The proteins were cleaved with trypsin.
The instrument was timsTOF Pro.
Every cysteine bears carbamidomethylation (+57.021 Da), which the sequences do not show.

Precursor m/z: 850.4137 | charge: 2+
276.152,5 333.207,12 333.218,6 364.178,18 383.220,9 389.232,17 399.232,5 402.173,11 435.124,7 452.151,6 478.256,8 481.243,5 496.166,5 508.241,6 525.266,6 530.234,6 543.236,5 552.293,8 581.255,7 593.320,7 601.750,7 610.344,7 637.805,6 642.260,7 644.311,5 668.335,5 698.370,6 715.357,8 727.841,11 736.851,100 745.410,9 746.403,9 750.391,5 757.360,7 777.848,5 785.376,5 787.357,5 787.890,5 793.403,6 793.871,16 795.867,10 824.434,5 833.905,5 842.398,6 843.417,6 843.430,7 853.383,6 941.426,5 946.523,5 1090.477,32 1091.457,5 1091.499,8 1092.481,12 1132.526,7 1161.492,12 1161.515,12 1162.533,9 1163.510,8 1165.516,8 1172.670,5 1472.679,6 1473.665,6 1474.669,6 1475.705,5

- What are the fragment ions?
  y(2) +EK at 276.152, y(3) +L at 389.232, y(4) +Y at 552.293, y(5) +Y at 715.357, y(6) +Q at 843.417, y(8) +SC at 1090.477, y(9) +A at 1161.515, y(9)++ at 581.255, y(10)++ +L at 637.805, y(12) +PT at 1472.679, y(12)++ at 736.851, y(13)++ +N at 793.871, b(6) at 610.344, y(12)-H2O++ at 727.841, b(6)-NH3 at 593.320, int(CQY) at 452.151

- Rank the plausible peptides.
  LNPTLASCQYYLEK
Confidence: 0.99
Other contenders: nothing close